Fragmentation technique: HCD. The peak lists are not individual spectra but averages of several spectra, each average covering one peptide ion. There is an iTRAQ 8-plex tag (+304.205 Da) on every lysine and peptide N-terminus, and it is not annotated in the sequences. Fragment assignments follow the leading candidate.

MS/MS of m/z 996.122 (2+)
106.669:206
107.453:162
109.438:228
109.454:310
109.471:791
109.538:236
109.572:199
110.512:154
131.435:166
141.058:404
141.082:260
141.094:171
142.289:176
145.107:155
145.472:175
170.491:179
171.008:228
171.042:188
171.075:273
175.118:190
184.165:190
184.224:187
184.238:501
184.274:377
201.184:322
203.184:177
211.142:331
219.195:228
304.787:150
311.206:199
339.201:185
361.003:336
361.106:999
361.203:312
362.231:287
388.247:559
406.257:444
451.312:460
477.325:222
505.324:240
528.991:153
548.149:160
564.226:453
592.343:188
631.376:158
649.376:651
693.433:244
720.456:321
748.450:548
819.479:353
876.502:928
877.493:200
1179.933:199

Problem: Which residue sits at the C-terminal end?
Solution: It is lysine (K).

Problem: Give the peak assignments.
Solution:
339.201 AGPL internal
406.257 b1
451.312 y1
477.325 a2
505.324 b2
631.376 b4-H2O
649.376 b4
693.433 y3
720.456 a5
748.450 b5
819.479 b6
876.502 b7
877.493 b7 M+1

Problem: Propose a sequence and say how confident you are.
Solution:
- TVSGVAGPLVILEK | high, 99%

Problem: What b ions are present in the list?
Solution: b1, b2, b4, b5, b6 and b7.

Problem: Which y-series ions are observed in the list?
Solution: y1 and y3.

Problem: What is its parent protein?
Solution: V-type proton ATPase subunit B2 (VHA-B2, Q9SZN1), residues 22 to 35.